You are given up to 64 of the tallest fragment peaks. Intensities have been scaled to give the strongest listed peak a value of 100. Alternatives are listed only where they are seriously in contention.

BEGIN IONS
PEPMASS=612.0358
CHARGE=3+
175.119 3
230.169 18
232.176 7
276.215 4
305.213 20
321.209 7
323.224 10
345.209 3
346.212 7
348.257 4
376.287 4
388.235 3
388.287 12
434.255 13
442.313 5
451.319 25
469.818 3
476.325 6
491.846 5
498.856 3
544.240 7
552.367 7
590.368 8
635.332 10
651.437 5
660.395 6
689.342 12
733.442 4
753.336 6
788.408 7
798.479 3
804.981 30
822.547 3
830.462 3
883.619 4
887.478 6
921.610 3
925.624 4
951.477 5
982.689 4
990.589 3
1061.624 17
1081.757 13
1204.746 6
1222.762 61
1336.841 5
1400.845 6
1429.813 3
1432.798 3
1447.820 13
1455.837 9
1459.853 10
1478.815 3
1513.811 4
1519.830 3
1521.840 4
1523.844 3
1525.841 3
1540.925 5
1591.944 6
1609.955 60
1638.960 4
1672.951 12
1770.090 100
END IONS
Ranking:
  (tmtpro)-EGM(ox)DVVK(tmtpro)K(tmtpro) (0.90)
Elemental formula: C62[13C]21H143N13[15N]6O23S | Calculated monoisotopic mass: 1833.0852 Da | Mass error: +0.2 ppm | Intensity explained: 21% | Bonds covered: 5 of 7 | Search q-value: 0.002 | Organism: Mus musculus | Observed mass: 1833.086 Da
Explained peaks: intact tag = 305.213 | b1 = 434.255 | y2++ = 442.313 | y1 = 451.319 | y3++ = 491.846 | b4-CH4SO = 689.342 | b4 = 753.336 | b5-CH4SO = 788.408 | y2 = 883.619 | b6-CH4SO = 887.478 | b6 = 951.477 | y3 = 982.689 | y4 = 1081.757 | y7-CH4SO = 1336.841 | y7 = 1400.845

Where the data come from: The sample originates from Mus musculus. The peptides come from proteins digested with trypsin. Which instrument? Orbitrap Fusion Lumos.